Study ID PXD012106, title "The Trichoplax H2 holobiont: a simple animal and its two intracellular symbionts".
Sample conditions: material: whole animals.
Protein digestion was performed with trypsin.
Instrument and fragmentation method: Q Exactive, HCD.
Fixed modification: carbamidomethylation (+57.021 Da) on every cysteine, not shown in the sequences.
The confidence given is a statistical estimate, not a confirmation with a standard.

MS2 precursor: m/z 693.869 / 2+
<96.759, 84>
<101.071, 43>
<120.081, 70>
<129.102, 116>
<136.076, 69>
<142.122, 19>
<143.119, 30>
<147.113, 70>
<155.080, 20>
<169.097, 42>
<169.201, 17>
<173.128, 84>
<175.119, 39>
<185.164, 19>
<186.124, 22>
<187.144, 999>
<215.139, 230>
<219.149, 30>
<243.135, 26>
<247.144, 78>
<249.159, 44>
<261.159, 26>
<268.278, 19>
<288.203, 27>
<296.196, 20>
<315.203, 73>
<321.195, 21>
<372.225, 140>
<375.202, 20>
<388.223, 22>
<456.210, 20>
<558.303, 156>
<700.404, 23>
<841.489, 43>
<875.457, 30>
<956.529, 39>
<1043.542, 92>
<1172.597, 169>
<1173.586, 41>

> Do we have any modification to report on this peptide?
No modification to report.

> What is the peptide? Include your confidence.
TIESDGLLWGPAK (confidence 0.99)

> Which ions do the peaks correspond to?
* 147.113 = y(1)
* 315.203 = y(3)
* 372.225 = y(4)
* 558.303 = y(5)
* 841.489 = y(8)
* 956.529 = y(9)
* 1043.542 = y(10)
* 1172.597 = y(11)
* 215.139 = b(2)
* 129.102 = y(1)-H2O
* 187.144 = a(2)
* 155.080 = int. GP
* 169.097 = int. PA
* 243.135 = int. IE

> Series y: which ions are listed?
y1, y3, y4, y5, y8, y9, y10 and y11.

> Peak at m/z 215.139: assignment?
What appears at m/z 215.139 is b(2), namely the first 2 residues (TI), charge 1+.

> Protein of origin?
Translation elongation factor EF1B beta/delta subunit guanine nucleotide exchange domain-containing protein (TRIADDRAFT_38008, B3S2B9, Trichoplax adhaerens), residues 35 to 47.